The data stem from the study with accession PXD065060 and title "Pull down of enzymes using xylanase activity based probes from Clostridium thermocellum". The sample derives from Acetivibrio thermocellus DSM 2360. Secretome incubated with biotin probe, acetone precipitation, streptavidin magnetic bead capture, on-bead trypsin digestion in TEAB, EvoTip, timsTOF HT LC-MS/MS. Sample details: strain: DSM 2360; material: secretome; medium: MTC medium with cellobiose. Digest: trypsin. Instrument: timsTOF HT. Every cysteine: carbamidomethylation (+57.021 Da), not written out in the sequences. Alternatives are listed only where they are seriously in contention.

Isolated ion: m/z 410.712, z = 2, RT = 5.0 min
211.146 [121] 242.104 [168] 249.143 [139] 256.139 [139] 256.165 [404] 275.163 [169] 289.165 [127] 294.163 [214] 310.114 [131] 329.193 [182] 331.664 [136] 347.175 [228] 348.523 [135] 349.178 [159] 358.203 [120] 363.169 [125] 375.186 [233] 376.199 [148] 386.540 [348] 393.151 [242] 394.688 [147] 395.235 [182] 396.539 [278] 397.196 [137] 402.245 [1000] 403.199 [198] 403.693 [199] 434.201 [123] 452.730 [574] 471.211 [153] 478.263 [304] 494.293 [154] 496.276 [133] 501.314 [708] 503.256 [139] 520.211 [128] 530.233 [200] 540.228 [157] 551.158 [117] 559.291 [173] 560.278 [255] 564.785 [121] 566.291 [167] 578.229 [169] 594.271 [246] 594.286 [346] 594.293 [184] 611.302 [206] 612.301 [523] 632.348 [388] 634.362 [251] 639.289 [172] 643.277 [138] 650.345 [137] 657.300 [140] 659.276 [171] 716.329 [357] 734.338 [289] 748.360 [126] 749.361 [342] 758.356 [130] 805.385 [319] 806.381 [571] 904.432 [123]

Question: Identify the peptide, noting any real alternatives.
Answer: GMMVINR (prob. 90%)

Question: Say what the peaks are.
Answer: 402.25 (y3), 501.31 (y4), 632.35 (y5), 289.17 (y2)

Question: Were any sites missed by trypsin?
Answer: No missed cleavages.

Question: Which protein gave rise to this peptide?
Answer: Beta-xylanase (Cthe_0912, A3DDW7), residues 70 to 76.

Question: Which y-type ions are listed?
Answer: y2, y3, y4 and y5.